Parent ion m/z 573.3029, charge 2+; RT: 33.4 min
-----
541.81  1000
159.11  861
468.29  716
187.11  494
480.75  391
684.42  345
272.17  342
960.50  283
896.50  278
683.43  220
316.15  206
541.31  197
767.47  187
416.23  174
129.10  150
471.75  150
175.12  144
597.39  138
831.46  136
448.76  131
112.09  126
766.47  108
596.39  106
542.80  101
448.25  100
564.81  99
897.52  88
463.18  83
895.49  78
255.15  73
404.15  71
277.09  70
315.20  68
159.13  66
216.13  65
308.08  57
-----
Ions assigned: y1 +R = 175.12, y2 +P = 272.17, y4 +PV = 468.29, y5 +K = 596.39, y6 +S = 683.43, b2 +SV = 187.11, b3 +E = 316.15, b4 +M(+15.99) = 463.18, y2-NH3 = 255.15, y8-NH3^2+ = 471.75, a2 = 159.11, prec-CH4SO^2+ = 541.31, internal SK = 216.13, internal EM(+15.99) = 277.09, immonium R-NH3 = 112.09
Assignment: SVEM(+15.99)SKPVPR (near certain, 99%)
PTMs: oxidation on M4
Elemental formula: C48H84N14O16S
Calculated monoisotopic mass: 1144.5910 Da
Intensity explained: 49%
Bond coverage: 7 of 9
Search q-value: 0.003
Stretches of unproven order: S1-V2, P7-V8

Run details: Proteolysis was carried out with trypsin. The instrument was Orbitrap Exploris 480, and the fragmentation method was HCD.